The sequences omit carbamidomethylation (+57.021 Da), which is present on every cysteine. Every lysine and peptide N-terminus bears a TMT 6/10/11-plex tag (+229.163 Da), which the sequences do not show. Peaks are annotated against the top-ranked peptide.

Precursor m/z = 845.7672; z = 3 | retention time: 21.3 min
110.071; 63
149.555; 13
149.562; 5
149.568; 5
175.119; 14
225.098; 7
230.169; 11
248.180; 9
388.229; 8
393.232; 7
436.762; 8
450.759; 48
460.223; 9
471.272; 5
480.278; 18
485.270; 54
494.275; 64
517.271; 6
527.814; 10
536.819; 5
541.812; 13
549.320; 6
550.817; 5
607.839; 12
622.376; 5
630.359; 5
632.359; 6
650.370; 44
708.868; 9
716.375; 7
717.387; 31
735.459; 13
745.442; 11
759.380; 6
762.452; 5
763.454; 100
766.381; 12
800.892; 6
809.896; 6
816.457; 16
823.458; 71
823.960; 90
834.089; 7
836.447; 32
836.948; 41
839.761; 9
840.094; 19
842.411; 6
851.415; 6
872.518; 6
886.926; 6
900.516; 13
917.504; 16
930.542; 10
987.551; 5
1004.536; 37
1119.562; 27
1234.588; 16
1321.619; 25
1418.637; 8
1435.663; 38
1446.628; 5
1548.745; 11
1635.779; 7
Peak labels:
mz,ion
175.119,y1
388.229,y3
517.271,y4
630.359,y5
717.387,y6
816.457,y7
917.504,y8
1004.536,y9
1119.562,y10
1234.588,y11
1321.619,y12
1435.663,y13
1548.745,y14
1635.779,y15
886.926,y16²⁺
393.232,b1
549.320,b3
650.370,b4
763.454,b5
900.516,b6
450.759,b6²⁺
987.551,b7
494.275,b7²⁺
550.817,b8²⁺
607.839,b9²⁺
708.868,b11²⁺
766.381,b12²⁺
809.896,b13²⁺
1418.637,y13-NH3
632.359,b4-H2O
745.442,b5-H2O
485.270,b7-H2O²⁺
541.812,b8-H2O²⁺
800.892,b13-H2O²⁺
851.415,b14-H2O²⁺
622.376,a4
735.459,a5
872.518,a6
839.761,precursor-H2O³⁺
840.094,precursor-NH3³⁺
225.098,int. HS
110.071,Imm-H
230.169,whole tag
Peptide: YVGTLHSINSDDSTVSLENVR (99%)
Modifications: only the fixed ones
Molecular formula: C105[13C]4H176N29[15N]O39
Calculated mass: 2534.2816 Da
Matched intensity: 69%
Protein: Uncharacterized protein (CTHT_0001800, G0RZ59)
Neutral mass: 2534.280 Da

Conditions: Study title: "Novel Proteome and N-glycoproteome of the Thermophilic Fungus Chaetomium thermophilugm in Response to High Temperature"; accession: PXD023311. Organism: Thermochaetoides thermophila. Experimental condition: strain: CGMCC 3.17990; material: mycelium; medium: CCM medium; time: 3 days growth; temperature: 30, 50 and 55 °C mixed in one TMT set; fraction: 14. Protease: trypsin. Measured on Q Exactive Plus (HCD).